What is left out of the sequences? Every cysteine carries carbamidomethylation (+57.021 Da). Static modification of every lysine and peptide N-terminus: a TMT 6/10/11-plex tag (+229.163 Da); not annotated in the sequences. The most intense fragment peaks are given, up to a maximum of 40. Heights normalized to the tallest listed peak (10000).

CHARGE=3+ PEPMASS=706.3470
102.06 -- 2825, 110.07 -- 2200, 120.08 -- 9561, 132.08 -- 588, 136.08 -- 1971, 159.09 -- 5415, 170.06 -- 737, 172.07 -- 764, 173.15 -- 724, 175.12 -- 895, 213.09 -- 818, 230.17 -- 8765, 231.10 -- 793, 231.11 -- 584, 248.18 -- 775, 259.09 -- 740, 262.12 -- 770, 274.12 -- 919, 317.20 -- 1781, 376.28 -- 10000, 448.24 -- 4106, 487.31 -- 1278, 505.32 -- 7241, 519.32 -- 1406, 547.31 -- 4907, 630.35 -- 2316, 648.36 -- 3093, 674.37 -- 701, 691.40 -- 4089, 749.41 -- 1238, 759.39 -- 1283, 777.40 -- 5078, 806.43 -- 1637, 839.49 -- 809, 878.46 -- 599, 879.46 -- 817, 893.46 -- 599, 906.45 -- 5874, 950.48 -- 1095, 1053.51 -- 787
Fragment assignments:
y1	376.28
y2	505.32
y3	691.40
y4	806.43
y5	893.46
y6	950.48
b1	317.20
b2	448.24
b3	547.31
b4	648.36
b5	777.40
b6	906.45
b7	1053.51
y2-H2O	487.31
y3-NH3	674.37
b4-H2O	630.35
b5-H2O	759.39
a3	519.32
a5	749.41
a6	878.46
internal NG	172.07
internal TE-H2O	213.09
internal TE	231.10
internal EE	259.09
internal FN	262.12
immonium E	102.06
immonium F	120.08
immonium W	159.09
whole tag	230.17
Candidates, best first:
1) SMVTEEFNGSDWEK, 99%
Modifications: only the fixed ones; Error: +0.1 ppm; Bonds covered: 13 of 13; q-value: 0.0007; Species: Homo sapiens; Precursor neutral mass: 2116.019 Da; Order not fixed by the main ion series: none

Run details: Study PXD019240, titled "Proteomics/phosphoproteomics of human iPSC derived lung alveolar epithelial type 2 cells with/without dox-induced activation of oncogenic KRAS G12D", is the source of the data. The sample originates from Homo sapiens. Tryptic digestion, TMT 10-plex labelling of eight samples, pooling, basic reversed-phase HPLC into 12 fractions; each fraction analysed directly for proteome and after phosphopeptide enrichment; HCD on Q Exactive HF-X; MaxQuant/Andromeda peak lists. Sample conditions: strain: iPSC line with NKX2-1 GFP and SFTPC tdTomato reporters; material: iPSC-derived alveolar epithelial type 2 cells; genotype: doxycycline-inducible KRAS G12D in AAVS1; extract: whole proteome; tmt mix: doxycycline vs vehicle. Cleaved with trypsin. Acquisition was done on Q Exactive HF-X. Charge deconvolution was applied to those fragments whose charge was readable.